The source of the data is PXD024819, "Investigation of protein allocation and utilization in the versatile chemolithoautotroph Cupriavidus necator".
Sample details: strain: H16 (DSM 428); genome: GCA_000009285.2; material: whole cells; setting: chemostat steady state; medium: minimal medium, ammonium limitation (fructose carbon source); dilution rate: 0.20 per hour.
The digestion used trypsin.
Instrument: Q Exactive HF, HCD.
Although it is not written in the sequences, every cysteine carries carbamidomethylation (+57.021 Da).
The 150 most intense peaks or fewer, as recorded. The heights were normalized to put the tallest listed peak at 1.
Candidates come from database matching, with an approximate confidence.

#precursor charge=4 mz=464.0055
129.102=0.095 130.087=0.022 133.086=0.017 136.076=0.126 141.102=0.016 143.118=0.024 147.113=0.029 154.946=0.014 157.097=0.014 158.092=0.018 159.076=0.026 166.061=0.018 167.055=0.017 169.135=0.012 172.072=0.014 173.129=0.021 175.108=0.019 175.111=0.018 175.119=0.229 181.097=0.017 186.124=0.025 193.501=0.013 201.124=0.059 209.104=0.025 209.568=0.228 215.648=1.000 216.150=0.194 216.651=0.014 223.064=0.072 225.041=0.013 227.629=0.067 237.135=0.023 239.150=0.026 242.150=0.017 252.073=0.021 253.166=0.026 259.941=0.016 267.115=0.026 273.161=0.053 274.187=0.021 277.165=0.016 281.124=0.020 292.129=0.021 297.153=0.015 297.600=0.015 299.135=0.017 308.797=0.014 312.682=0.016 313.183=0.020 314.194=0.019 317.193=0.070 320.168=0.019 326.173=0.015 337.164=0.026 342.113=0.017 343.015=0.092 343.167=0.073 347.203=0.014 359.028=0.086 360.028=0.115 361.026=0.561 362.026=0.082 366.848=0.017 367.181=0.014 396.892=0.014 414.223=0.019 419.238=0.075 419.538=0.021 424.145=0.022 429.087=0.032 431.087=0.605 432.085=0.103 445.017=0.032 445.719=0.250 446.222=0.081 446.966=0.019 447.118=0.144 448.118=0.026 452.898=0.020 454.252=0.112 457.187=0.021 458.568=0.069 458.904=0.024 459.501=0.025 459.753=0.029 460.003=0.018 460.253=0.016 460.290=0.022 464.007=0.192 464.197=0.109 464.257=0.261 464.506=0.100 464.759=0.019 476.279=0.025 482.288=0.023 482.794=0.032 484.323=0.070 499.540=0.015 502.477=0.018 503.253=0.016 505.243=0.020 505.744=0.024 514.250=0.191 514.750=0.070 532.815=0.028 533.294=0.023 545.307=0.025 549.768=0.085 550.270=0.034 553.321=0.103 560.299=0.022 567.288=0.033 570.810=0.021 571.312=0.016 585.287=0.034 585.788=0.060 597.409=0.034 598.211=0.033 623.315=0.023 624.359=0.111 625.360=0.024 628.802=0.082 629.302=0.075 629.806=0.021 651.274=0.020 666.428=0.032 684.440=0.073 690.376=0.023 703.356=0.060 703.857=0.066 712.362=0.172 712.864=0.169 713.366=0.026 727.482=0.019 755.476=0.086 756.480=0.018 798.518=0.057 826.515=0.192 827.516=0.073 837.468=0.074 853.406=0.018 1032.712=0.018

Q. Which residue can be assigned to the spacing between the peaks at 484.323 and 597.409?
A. The gap is 113.086, which matches leucine or isoleucine (L/I), residue mass 113.084.

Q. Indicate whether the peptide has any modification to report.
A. The answer is no.

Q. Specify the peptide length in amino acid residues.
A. Length: 16 residues.

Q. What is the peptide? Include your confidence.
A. LRITLSAAHTEDDVRR
Probability correct: 99%

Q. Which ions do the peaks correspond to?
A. 215.648 -> y3^2 | 464.257 -> precursor^4 M+1 | 445.719 -> y7^2 | 175.119 -> y1 | 216.150 -> y3^2 M+1 | 464.007 -> precursor^4 | 826.515 -> b8 | 514.250 -> y8^2 | 712.362 -> b13^2 | 712.864 -> b13^2 M+1 | 464.506 -> precursor^4 M+2 | 755.476 -> b7 | 549.768 -> y9^2 | 628.802 -> y11^2 | 446.222 -> y7^2 M+1 | 629.302 -> y11^2 M+1 | 827.516 -> b8 M+1 | 343.167 -> y8^3 | 684.440 -> b6 | 514.750 -> y8^2 M+1 | 484.323 -> b4 | 703.857 -> b13-H2O^2 M+1 | 703.356 -> b13-H2O^2 | 201.124 -> internal LS | 798.518 -> a8 | 273.161 -> y4^2 | 550.270 -> y9^2 M+1 | 597.409 -> b5 | 585.287 -> y10^2 | 666.428 -> b6-H2O | 459.753 -> precursor-NH3^4 | 532.815 -> b10^2 | 253.166 -> b2-NH3 | 713.366 -> b13^2 M+2 | 159.076 -> internal SA | 209.104 -> internal AH | 459.501 -> precursor-H2O^4 | 505.744 -> y8-H2O^2 M+1 | 482.288 -> b9^2 | 560.299 -> b15^3 | 629.806 -> y11^2 M+2 | 173.129 -> internal LS-CO | 419.538 -> y11^3 | 505.243 -> y8-H2O^2 | 464.759 -> precursor^4 M+3 | 314.194 -> y2-NH3 | 727.482 -> a7 | 756.480 -> b7 M+1 | 158.092 -> y1-NH3 | 460.003 -> precursor-NH3^4 M+1 | 366.848 -> y9^3 | 460.253 -> precursor-NH3^4 M+2 | 367.181 -> y9^3 M+1 | 216.651 -> y3^2 M+2

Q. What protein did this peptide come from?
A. 8-amino-7-oxononanoate synthase (bioF, Q0KF88), residues 374 to 389.